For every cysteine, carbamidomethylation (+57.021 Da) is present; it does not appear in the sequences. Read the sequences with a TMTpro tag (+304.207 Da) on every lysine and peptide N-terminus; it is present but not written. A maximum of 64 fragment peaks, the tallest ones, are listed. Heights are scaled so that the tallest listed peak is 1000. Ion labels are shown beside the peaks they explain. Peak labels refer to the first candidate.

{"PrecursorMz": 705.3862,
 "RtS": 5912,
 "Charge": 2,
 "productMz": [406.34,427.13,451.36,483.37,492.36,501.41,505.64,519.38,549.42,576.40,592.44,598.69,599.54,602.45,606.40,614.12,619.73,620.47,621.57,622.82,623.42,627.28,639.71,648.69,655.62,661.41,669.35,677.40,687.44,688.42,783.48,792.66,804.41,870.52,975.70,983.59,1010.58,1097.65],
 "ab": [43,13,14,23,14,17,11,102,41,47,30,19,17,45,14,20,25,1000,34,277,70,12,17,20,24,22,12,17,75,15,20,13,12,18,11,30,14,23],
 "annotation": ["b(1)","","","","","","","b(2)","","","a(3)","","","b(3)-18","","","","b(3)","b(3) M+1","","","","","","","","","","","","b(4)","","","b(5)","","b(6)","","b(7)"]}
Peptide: TITYSINFF
Chance of being right: 99%
Chemical formula: C62[13C]7H101N11[15N]2O18
Intensity explained: 60%
Bond coverage: 7 of 8
Observed mass: 1408.758 Da

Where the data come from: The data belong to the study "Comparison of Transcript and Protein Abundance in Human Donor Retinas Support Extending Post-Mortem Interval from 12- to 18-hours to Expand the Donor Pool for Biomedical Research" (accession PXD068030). Species: Homo sapiens. The study tested whether extending the post-mortem interval from 12 to 18 hours changes transcript and protein abundance in human donor retinas. Paired eyes from 7 donors were used: the right eye retina was preserved at 12 hours and the left eye at 18 hours. Proteins were measured by TMTpro 16-plex quantitative proteomics, with all samples in one multiplex split into high-pH fractions. Recorded for this sample: material: retina (macular punch inferior to fovea); mixed in multiplex: post-mortem interval 12 h and 18 h, 7 donors; fraction: high pH fraction 30% acetonitrile. Digested with trypsin. Precursors were fragmented using CID; instrument: Orbitrap Eclipse. Expect fragment mass errors of up to 0.5 m/z.